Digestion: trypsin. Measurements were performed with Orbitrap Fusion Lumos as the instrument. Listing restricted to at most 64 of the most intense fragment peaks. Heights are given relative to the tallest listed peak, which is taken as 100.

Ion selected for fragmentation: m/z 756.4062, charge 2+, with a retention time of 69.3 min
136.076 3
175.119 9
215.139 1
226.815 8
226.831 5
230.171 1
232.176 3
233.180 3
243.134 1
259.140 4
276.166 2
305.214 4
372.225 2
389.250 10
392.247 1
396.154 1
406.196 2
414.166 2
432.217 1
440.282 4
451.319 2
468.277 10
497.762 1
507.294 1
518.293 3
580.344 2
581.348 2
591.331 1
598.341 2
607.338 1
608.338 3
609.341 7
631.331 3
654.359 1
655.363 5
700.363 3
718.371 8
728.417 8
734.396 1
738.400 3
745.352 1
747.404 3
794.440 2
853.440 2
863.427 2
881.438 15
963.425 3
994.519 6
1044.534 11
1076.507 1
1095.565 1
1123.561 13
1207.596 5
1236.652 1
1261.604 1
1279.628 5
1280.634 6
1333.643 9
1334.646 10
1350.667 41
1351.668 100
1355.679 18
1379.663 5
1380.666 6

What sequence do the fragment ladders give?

The precursor appears at m/z 756.4062 with charge 2+; its neutral mass is 1510.798 Da.

y ions, from the C-terminus, starting at water plus a proton (19.018):
y1 175.119: +156.101 = R
y2 276.166: +101.047 = T
y3 389.250: +113.084 = L/I
y4 518.293: +129.043 = E
y6 794.440: +276.147 = possibly L/I + Y (order not shown)
y8 1044.534: +250.094 = possibly S + Y (order not shown)
Going from the last y ion to the whole peptide (MH+): 467.27 = Y with the terminal +304.21

The b ladder begins at 1.007 (a proton) and is read from the N-terminus:
b1 468.277: +467.270 = Y with the terminal +304.21
b3 718.371: +250.094 = possibly S + Y (order not shown)
b4 881.438: +163.067 = Y
b5 994.519: +113.081 = L/I
b6 1123.561: +129.042 = E
b7 1236.652: +113.091 = L/I
The gap from the last b ion to the whole peptide (MH+, less water) is 257.14, which corresponds to possibly R + T (order not shown)

The steps fix [+304.2071]-Y{250.094}YLELTR, where a mass stands for residues that they leave open. I and L are not distinguished.

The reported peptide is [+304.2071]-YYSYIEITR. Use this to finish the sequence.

- YS: calculated 250.095, observed 250.094
Calculated mass 1510.799 Da; observed 1510.798 Da.

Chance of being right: 99%
Identified fragments:
  136.08 Imm-Y
  175.12 y1
  259.14 y2-17
  276.17 y2
  305.21 whole tag
  372.23 y3-17
  389.25 y3
  396.15 internal-YSY-18
  406.20 internal-YIE
  414.17 internal-YSY
  440.28 a1
  468.28 b1
  518.29 y4
  700.36 b3-18
  718.37 b3
  747.40 parent-18(2+)
  794.44 y6
  853.44 a4
  863.43 b4-18
  881.44 b4
  994.52 b5
  1044.53 y8
  1095.57 a6
  1123.56 b6
  1236.65 b7